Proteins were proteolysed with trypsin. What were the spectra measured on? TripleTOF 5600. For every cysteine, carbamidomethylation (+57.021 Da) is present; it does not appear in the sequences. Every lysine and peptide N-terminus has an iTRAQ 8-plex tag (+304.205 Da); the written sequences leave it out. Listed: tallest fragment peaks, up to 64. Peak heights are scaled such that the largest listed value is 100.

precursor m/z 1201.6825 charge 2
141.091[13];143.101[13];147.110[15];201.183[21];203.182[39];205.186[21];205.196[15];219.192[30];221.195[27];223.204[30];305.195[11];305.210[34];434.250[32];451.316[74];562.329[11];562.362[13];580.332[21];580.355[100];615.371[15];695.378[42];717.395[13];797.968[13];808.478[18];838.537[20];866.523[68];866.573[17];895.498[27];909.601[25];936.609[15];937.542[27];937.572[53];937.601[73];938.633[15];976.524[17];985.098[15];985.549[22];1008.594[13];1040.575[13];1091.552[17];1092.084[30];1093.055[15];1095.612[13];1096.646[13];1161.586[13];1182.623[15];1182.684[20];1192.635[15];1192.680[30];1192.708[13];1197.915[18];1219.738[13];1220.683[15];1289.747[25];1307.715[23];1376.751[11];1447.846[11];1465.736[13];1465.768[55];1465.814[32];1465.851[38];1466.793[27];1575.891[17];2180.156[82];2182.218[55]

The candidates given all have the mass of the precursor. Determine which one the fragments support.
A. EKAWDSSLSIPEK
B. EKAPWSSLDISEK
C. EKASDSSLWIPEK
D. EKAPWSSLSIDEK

D, peptide EKAPWSSLSIDEK. Counting the matched b and y ions gives 6 for A, 9 for B, 6 for C and 12 for D.

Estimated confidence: secure, 99%
Peak identities:
* 305.21 = whole tag
* 434.25 = b1
* 451.32 = y1
* 580.36 = y2
* 695.38 = y3
* 797.97 = b9++
* 808.48 = y4
* 895.50 = y5
* 909.60 = a3
* 937.60 = b3
* 976.52 = b12++
* 1008.59 = y6
* 1095.61 = y7
* 1182.62 = y8
* 1192.68 = precursor-H2O++
* 1289.75 = b6-H2O
* 1376.75 = b7-H2O
* 1465.77 = y10